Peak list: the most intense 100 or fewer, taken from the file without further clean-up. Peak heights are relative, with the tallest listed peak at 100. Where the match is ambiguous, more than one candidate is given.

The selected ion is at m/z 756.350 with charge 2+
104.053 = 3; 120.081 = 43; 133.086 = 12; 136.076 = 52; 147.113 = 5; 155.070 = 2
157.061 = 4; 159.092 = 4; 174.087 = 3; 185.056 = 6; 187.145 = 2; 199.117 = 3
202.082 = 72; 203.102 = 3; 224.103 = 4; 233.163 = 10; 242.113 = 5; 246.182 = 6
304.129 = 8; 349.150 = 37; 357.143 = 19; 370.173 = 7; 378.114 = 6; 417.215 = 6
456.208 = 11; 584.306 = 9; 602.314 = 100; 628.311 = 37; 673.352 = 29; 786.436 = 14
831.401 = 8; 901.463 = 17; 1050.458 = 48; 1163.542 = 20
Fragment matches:
- y1 +K, 147.11
- y2 +V, 246.18
- y6, 602.31
- y7 +A, 673.35
- y8 +L, 786.44
- y9 +D, 901.46
- y10 +C[Methylthio], 1050.46
- y11 +L, 1163.54
- b2 +SN, 202.08
- b3 +F, 349.15
- y6-H2O, 584.31
- b2-NH3, 185.06
- a2, 174.09
- int. PGS-H2O, 224.10
- int. PGS, 242.11
- int. PGSD, 357.14
- int. LC[Methylthio]D, 378.11
- int. PGSDV, 456.21
- imm. F, 120.08
Top hit: SNFLC[Methylthio]DLAPGSDVK
Chance of being right: 0.99
Theoretical neutral mass: 1510.6796 Da
Matched intensity: 74%
Measured neutral mass: 1510.685 Da
Peptide ends: one end was not made by the enzyme
Order taken from the database: S1-N2, P9-D12

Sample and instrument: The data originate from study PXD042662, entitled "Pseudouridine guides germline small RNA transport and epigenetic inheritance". Source species: Arabidopsis thaliana. Recorded for this sample: extract: anti-GFP immunoprecipitation. The digest was prepared with trypsin. The mass spectrometer was Orbitrap Exploris 480.